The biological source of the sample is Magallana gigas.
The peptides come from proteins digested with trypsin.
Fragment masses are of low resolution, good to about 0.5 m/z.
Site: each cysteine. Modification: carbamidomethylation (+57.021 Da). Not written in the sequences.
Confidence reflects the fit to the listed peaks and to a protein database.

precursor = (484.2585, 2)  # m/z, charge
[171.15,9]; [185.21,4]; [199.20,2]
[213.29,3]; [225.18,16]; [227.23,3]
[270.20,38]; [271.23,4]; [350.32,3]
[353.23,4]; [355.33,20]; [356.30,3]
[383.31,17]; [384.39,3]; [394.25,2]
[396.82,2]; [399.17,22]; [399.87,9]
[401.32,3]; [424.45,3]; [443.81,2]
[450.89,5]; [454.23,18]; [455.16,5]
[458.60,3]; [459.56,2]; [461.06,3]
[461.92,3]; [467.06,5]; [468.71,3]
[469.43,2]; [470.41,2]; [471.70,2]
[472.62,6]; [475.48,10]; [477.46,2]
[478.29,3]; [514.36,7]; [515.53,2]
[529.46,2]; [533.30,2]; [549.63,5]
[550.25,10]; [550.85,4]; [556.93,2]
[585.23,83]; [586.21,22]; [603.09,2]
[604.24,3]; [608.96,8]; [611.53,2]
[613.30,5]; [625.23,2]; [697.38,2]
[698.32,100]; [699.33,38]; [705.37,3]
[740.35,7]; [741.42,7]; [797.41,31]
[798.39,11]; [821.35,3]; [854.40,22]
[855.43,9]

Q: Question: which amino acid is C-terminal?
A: Lysine, i.e. K.

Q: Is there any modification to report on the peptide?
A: No modifications to list.

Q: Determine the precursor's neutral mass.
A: Subtract 1.00728 from the m/z and multiply the result by 2: 966.502 Da.

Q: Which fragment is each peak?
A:
- 698.32: y5
- 585.23: y4
- 270.20: b3
- 699.33: y5+i
- 797.41: y6
- 399.17: y6²⁺
- 586.21: y4+i
- 854.40: y7
- 355.33: a4
- 454.23: y3
- 383.31: b4
- 798.39: y6+i
- 475.48: prec-H2O²⁺
- 855.43: y7+i
- 171.15: b2
- 514.36: b5
- 455.16: y3+i
- 821.35: b7
- 384.39: b4+i
- 515.53: b5+i

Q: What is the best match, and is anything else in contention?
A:
  LGVIMCFK: 99%